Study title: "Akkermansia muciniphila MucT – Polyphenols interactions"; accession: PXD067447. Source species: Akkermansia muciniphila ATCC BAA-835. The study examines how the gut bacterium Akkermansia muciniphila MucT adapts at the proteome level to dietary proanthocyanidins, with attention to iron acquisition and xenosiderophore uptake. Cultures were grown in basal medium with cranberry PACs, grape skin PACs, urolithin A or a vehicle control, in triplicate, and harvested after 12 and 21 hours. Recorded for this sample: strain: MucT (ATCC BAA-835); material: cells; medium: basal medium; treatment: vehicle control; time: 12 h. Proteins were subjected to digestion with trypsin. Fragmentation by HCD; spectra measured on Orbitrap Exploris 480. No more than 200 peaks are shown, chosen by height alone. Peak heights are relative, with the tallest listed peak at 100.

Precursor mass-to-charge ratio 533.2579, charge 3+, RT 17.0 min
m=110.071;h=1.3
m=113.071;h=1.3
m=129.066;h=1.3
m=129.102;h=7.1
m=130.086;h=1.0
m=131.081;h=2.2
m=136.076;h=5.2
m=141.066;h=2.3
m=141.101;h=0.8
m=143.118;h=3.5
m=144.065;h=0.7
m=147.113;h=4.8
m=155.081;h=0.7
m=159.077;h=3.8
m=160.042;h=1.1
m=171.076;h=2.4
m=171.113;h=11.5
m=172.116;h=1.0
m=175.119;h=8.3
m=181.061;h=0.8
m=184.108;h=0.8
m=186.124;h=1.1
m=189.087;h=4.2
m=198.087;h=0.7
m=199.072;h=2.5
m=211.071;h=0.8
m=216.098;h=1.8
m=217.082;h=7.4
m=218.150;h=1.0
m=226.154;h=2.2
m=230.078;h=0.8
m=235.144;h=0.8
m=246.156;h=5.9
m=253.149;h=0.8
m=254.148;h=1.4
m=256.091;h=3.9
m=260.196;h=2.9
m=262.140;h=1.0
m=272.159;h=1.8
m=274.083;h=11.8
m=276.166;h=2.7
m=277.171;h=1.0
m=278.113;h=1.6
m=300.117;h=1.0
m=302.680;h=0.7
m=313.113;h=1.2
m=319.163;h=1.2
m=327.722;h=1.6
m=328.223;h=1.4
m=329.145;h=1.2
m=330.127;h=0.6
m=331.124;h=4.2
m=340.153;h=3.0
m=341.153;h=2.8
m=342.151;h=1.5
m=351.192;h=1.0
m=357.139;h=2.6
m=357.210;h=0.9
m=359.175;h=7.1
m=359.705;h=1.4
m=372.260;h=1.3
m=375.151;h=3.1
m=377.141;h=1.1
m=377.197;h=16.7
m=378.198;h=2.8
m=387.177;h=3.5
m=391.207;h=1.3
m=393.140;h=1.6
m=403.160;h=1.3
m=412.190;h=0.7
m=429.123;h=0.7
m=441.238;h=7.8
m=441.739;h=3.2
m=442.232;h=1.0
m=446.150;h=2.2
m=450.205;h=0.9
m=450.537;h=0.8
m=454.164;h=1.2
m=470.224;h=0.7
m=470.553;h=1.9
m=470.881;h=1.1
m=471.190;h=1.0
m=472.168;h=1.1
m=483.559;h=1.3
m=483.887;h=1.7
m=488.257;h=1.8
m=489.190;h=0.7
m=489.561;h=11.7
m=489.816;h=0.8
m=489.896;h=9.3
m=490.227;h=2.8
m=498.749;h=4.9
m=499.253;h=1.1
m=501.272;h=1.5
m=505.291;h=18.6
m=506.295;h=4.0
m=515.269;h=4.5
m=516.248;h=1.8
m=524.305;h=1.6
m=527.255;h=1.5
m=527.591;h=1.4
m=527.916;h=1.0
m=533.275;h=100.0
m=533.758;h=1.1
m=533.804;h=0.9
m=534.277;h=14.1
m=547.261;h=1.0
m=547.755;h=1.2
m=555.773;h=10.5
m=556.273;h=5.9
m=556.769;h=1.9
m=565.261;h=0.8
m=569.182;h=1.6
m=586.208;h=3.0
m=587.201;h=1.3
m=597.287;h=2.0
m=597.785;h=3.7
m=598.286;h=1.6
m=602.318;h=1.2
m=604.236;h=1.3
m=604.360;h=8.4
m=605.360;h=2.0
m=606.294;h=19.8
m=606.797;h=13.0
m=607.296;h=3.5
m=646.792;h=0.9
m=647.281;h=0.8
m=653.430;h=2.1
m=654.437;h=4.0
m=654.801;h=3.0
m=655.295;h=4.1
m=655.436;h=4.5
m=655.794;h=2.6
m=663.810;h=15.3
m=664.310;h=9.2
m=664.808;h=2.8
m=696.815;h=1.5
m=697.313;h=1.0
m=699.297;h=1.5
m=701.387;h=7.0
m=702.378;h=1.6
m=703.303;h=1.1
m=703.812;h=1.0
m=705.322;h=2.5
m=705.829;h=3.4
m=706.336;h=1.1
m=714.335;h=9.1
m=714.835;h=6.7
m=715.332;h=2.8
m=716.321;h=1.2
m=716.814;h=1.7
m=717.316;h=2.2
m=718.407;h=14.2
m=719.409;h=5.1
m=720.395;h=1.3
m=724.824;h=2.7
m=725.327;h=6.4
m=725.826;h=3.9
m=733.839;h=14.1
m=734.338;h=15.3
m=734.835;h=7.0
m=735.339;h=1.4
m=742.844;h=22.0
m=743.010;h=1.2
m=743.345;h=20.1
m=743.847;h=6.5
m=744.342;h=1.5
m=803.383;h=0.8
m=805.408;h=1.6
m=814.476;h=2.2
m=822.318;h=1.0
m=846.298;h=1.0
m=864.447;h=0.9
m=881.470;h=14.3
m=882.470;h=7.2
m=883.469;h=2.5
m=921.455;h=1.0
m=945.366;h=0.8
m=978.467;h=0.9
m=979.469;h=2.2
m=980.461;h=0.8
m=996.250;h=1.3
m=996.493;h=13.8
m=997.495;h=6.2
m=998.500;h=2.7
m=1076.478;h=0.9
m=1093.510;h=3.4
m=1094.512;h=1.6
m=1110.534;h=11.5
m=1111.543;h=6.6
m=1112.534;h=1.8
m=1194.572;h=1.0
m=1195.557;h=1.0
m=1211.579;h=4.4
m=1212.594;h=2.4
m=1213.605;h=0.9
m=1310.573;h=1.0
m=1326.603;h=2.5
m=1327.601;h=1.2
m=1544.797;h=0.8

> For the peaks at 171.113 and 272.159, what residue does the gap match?
The distance between the peaks is 101.046, which fits the residue mass of threonine (T), 101.048.

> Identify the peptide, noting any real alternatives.
IGTDTNDYNVKMAR (99%)

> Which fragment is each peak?
742.844 y(13)++, 743.345 y(13)++ M+1, 606.294 y(10)++, 505.291 y(4)+, 377.197 y(3)+, 663.810 y(11)++, 734.338 y(13)-NH3++, 881.470 y(7)+, 718.407 y(6)+, 733.839 y(13)-H2O++, 996.493 y(8)+, 606.797 y(10)++ M+1, 1110.534 y(9)+, 171.113 b(2)+, 555.773 y(9)++, 664.310 y(11)++ M+1, 714.335 y(12)++, 604.360 y(5)+, 175.119 y(1)+, 441.238 y(7)++, 217.082 int(TD), 882.470 y(7)+ M+1, 734.835 y(13)-NH3++ M+1, 714.835 y(12)++ M+1, 1111.543 y(9)+ M+1, 743.847 y(13)++ M+2, 997.495 y(8)+ M+1, 556.273 y(9)++ M+1, 246.156 y(2)+, 136.076 imm(Y), 719.409 y(6)+ M+1, 498.749 y(8)++, 1211.579 y(10)+, 189.087 int(TD-CO), 331.124 int(DTN), 655.295 y(11)-NH3++, 506.295 y(4)+ M+1, 159.077 int(GT), 597.785 y(10)-NH3++, 607.296 y(10)++ M+2, 143.118 a(2)+, 705.829 y(12)-H2O++ M+1, 1093.510 y(9)-NH3+, 441.739 y(7)++ M+1, 375.151 int(GTDT), 654.801 y(11)-H2O++, 664.808 y(11)++ M+2, 715.332 y(12)++ M+2, 378.198 y(3)+ M+1, 998.500 y(8)+ M+2, 655.794 y(11)-NH3++ M+1, 1326.603 y(11)+, 705.322 y(12)-H2O++, 883.469 y(7)+ M+2, 199.072 int(TD-H2O), 141.066 int(GT-H2O), 979.469 y(8)-NH3+, 446.150 int(DTND), 131.081 int(GT-CO), 597.287 y(10)-H2O++, 605.360 y(5)+ M+1, 272.159 b(3)+, 216.098 int(TN), 598.286 y(10)-NH3++ M+1, 393.140 int(NDY), 1094.512 y(9)-NH3+ M+1, 278.113 int(YN), 744.342 y(13)++ M+3, 699.297 b(7)-H2O+, 527.255 prec-H2O+++, 254.148 b(3)-H2O+, 359.705 y(6)++, 735.339 y(13)-NH3++ M+2, 527.591 prec-H2O+++ M+1, 313.113 int(DTN-H2O), 1327.601 y(11)+ M+1, 499.253 y(8)++ M+1, 706.336 y(12)-H2O++ M+2, 547.261 y(9)-NH3++, 172.116 b(2)+ M+1, 351.192 y(6)-NH3++, 864.447 y(7)-NH3+, 253.149 y(4)++, 230.078 int(ND), 470.224 b(5)-H2O+, 198.087 int(TN-H2O), 302.680 y(5)++

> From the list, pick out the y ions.
y1, y2, y3, y4, y5, y6, y7, y8, y9, y10, y11, y12 and y13.

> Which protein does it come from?
Translation initiation factor IF-3 (infC, B2UMJ5), residues 106 to 119.

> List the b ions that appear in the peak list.
b2 and b3.